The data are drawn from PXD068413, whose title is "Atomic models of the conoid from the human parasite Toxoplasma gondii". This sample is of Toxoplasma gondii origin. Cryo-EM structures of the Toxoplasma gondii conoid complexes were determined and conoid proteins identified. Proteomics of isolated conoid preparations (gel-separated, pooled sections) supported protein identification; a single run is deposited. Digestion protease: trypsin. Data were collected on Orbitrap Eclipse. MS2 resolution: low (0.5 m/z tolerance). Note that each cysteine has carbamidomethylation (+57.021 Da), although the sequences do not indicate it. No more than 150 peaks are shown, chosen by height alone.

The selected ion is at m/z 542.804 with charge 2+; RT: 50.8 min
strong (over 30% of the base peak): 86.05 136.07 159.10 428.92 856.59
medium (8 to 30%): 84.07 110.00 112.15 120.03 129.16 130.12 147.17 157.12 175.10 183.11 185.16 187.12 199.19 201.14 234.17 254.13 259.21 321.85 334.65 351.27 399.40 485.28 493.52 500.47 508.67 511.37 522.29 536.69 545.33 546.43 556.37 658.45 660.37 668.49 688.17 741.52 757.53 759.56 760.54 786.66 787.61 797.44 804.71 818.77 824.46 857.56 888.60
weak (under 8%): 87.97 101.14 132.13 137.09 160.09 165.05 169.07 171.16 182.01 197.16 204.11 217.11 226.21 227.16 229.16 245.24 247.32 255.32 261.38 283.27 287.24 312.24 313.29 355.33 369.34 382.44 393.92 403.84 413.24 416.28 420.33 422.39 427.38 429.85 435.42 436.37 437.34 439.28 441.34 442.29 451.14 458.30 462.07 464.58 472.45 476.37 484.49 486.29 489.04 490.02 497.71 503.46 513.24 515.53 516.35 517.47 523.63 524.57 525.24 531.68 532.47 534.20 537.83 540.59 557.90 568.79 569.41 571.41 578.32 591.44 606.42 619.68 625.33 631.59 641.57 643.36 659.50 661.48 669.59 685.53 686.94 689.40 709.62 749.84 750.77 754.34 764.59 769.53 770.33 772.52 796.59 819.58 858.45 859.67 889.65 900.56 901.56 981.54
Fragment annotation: 175.10 -> y1 | 416.28 -> y3 | 545.33 -> y4 | 658.45 -> y5 | 759.56 -> y6 | 856.59 -> y7 | 428.92 -> y7++ | 229.16 -> b2 | 427.38 -> b4 | 797.44 -> b7 | 157.12 -> y1-H2O | 741.52 -> y6-H2O | 522.29 -> b5-H2O | 201.14 -> a2 | 86.05 -> immonium L/I | 659.50 -> y5 isotope | 760.54 -> y6 isotope | 857.56 -> y7 isotope
Best match: EVPTIEQLR
Confidence: confident, 99%
Alternative assignments: -
Modifications: none
From protein: Transmembrane protein (TGME49_247770, A0A125YGP7)
Location: 101-109
Organism: Toxoplasma gondii
Observed mass: 1083.593 Da